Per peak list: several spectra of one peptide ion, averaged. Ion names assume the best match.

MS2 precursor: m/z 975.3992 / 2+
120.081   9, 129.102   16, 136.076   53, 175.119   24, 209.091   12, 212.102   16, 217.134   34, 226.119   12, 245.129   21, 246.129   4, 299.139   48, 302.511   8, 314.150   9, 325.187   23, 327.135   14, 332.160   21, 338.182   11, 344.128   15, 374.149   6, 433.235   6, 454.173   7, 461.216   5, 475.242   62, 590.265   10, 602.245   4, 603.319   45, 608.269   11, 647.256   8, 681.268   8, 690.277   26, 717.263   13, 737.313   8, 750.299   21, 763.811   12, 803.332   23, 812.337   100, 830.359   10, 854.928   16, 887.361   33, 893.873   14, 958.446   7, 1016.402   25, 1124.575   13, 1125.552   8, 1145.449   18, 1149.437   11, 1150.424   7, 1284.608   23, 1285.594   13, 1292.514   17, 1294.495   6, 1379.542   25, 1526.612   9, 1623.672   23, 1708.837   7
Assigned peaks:
* 812.337 = y12++
* 475.242 = y3
* 136.076 = imm. Y
* 299.139 = a2
* 217.134 = internal PF-CO
* 887.361 = y6
* 690.277 = y10++
* 1379.542 = y10
* 1016.402 = y7
* 175.119 = y1
* 1623.672 = y12
* 803.332 = y12-H2O++
* 245.129 = internal PF
* 332.160 = internal PFS
* 750.299 = y5
* 1145.449 = y8
* 1292.514 = y9
* 327.135 = b2
* 893.873 = y13++
* 763.811 = y11++
* 608.269 = internal PFSFE
* 338.182 = y2
* 590.265 = y4
* 1526.612 = y11
* 120.081 = imm. F
* 314.150 = internal PFS-H2O
* 737.313 = internal PFSFEE
* 681.268 = y10-H2O++
* 246.129 = internal PF isotope
Ranking:
#1 YYPFSFEEHC[Carbamidomethyl]DHYR, 99%
Molecular formula: C90H112N22O26S
Calculated mass: 1948.7839 Da
Explained intensity: 69%
Protein match: N-acetylneuraminate lyase (nanA, P0A6L4)
Protein's organism: Escherichia coli

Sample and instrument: Species of origin: Escherichia coli. Fragmentation | HCD.